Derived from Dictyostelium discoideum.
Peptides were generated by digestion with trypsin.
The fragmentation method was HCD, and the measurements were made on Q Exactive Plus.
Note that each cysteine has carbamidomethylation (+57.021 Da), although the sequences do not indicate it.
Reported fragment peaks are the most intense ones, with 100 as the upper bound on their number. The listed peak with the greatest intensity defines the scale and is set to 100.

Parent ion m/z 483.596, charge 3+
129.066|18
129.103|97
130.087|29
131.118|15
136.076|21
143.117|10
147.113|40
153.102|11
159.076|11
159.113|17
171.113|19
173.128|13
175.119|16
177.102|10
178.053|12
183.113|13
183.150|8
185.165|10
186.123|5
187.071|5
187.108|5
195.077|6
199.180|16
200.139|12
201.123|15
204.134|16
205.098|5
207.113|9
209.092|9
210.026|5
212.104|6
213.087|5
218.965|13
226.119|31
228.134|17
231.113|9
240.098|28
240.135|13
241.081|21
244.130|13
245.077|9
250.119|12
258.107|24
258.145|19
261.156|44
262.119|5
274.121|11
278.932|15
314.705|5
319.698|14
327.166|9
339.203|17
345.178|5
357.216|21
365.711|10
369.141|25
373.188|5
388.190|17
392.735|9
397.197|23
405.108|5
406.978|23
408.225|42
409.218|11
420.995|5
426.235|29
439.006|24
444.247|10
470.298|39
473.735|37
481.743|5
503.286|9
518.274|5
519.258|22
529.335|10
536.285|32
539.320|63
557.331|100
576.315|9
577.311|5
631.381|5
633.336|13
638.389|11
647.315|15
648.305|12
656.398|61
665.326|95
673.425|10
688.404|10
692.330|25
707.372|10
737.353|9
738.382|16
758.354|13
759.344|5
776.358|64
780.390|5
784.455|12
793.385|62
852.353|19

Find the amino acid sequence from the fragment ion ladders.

Precursor m/z 483.596 at 3+ works out to 1447.766 Da neutral mass.

y ladder from the C-terminus, baseline water + proton = 19.018:
y1 147.113: +128.095 = K
y2 261.156: +114.043 = N
y3 408.225: +147.069 = F
y4 536.285: +128.060 = Q
y5 665.326: +129.041 = E
y6 793.385: +128.059 = Q
MH+ exceeds the last y ion by 655.39, corresponding to residues left unassigned

For the b series, read from the N-terminus and start from a proton (1.007):
b2 258.145: +257.138 = perhaps E + K, or R + T (order unknown)
b3 357.216: +99.071 = V
b4 470.298: +113.082 = L/I
b5 557.331: +87.033 = S
b6 656.398: +99.067 = V
b7 784.455: +128.057 = Q

What the steps support is {257.138}VLSVQEQFNK; they leave the rest open. L stands for leucine or isoleucine, which have the same mass.

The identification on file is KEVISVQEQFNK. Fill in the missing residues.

The gap of 257.138 is KE, calculated 257.138.
Total: 1447.767 Da calculated, 1447.766 Da from the precursor.

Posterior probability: 0.99
Peak identities: [(129.103, "y1-H2O"), (130.087, "y1-NH3"), (147.113, "y1"), (159.113, "int(SV-CO)"), (173.128, "int(IS-CO)"), (183.113, "int(IS-H2O)"), (187.108, "int(SV)"), (200.139, "int(VQ-CO)"), (201.123, "int(IS)"), (228.134, "int(VQ)"), (240.098, "int(QE-H2O)"), (240.135, "b2-H2O"), (244.130, "y2-NH3"), (258.107, "int(QE)"), (258.145, "b2"), (261.156, "y2"), (262.119, "int(FN)"), (319.698, "b6-H2O++"), (339.203, "b3-H2O"), (357.216, "b3"), (388.190, "y6-H2O++"), (392.735, "b7++"), (397.197, "y6++"), (408.225, "y3"), (470.298, "b4"), (518.274, "y4-H2O"), (519.258, "y4-NH3"), (529.335, "a5"), (536.285, "y4"), (539.320, "b5-H2O"), (557.331, "b5"), (638.389, "b6-H2O"), (647.315, "y5-H2O"), (648.305, "y5-NH3"), (656.398, "b6"), (665.326, "y5"), (776.358, "y6-NH3"), (784.455, "b7"), (793.385, "y6")]